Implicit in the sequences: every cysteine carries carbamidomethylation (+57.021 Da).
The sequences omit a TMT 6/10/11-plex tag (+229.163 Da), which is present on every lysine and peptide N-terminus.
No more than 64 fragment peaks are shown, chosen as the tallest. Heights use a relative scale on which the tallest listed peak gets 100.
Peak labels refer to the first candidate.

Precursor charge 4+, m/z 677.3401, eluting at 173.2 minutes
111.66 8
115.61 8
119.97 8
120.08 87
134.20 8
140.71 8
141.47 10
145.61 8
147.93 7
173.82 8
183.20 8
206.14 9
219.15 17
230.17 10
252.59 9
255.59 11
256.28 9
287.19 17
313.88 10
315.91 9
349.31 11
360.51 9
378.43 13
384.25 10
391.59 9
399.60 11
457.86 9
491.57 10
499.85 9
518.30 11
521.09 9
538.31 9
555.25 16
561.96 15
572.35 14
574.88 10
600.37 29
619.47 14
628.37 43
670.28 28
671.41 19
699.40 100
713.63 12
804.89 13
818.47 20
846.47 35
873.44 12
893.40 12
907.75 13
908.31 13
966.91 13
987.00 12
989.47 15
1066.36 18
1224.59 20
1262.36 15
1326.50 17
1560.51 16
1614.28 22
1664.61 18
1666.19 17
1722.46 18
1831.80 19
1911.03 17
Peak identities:
m/z 120.08: imm F
m/z 230.17: cleaved tag
m/z 287.19: b1
m/z 384.25: b2
m/z 555.25: internal PRDAD
m/z 572.35: y5
m/z 600.37: a4
m/z 628.37: b4
m/z 670.28: internal PRDADD
m/z 671.41: a5
m/z 699.40: b5
m/z 818.47: a6
m/z 846.47: b6
m/z 873.44: y8
m/z 1224.59: y11-NH3
Peptide call: GPPFAFVEFEDPRDADDAVVQR
Confidence: fairly high, 90%
Close rivals: none
Bond coverage: 7 of 21; Residues whose order the peaks leave open: P3-F4, V7-D14, A15-D17, A18-R22

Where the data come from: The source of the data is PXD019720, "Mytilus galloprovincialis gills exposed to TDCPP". The sample derives from Mytilus galloprovincialis. The sample: run type: fraction series; material: gills; mixed conditions: control, solvent control (acetone) and TDCPP 10 µg/L at 7 and 28 days; extract: high pH reversed-phase peptide fraction; fraction: fraction 4. Digestion protease: trypsin. These spectra were measured on LTQ Orbitrap Elite.